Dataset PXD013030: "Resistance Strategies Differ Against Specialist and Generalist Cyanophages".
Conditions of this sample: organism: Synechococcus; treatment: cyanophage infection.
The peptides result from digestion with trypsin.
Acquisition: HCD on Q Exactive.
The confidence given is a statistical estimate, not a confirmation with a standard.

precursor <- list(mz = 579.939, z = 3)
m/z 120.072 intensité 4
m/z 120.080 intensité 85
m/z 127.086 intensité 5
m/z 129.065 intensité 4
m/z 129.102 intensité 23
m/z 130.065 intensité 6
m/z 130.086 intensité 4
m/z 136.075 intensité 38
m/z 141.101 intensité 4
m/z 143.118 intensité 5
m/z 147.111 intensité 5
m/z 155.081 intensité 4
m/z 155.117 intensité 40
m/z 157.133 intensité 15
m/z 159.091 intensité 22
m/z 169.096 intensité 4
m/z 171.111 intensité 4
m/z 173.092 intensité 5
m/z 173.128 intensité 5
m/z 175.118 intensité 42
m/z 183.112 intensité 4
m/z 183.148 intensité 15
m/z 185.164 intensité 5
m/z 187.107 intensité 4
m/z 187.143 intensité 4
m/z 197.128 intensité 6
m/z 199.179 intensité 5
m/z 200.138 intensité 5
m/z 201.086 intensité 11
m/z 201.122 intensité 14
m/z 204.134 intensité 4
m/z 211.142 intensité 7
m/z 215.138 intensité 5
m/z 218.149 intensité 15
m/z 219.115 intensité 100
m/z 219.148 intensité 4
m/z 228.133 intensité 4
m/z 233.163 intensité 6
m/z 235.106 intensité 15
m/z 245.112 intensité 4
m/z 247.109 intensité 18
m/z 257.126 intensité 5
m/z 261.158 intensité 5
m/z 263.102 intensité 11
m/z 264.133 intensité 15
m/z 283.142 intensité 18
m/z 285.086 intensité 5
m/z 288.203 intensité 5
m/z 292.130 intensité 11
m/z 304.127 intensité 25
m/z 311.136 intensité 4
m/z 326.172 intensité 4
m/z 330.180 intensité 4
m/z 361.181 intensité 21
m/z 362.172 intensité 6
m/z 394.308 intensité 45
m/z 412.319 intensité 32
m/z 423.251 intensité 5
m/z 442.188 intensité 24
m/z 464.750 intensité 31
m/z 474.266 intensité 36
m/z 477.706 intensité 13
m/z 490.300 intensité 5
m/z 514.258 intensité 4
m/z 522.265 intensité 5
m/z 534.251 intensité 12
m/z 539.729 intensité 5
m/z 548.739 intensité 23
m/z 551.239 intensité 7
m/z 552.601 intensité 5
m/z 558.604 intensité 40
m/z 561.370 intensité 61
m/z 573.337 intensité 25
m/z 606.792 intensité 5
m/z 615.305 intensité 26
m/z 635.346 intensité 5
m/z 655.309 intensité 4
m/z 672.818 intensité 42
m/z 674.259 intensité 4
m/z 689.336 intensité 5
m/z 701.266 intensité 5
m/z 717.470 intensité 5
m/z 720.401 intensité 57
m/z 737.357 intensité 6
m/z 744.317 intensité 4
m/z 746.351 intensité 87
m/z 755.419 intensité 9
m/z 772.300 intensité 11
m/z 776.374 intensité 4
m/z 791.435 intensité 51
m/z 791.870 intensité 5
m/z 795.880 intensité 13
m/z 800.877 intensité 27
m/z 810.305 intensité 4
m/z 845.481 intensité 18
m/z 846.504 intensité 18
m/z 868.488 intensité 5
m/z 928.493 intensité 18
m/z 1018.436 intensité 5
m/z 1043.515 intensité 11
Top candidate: M(ox)VFDWDHAFVLGER (0.99)
Calculated mass: 1736.7981 Da
Explained intensity: 50%
Bond coverage: 12 of 13
Ion assignments: y1 at 175.118, y3 at 361.181, y4 at 474.266, y5 at 573.337, y6 at 720.401, y7 at 791.435, y8 at 928.493, y8 2+ at 464.750, y9 at 1043.515, y9 2+ at 522.265, y10 2+ at 615.305, y11 2+ at 672.818, y12 2+ at 746.351, y13 2+ at 795.880, b2 at 247.109, b6 at 810.305, y10-NH3 2+ at 606.792, b2-CH4SO at 183.112, b3-CH4SO at 330.180, a2 at 219.115, p-CH4SO 3+ at 558.604, internal LG-CO at 143.118, internal LG at 171.111, internal FD-CO at 235.106, internal FD at 263.102, imm. F at 120.080, imm. W at 159.091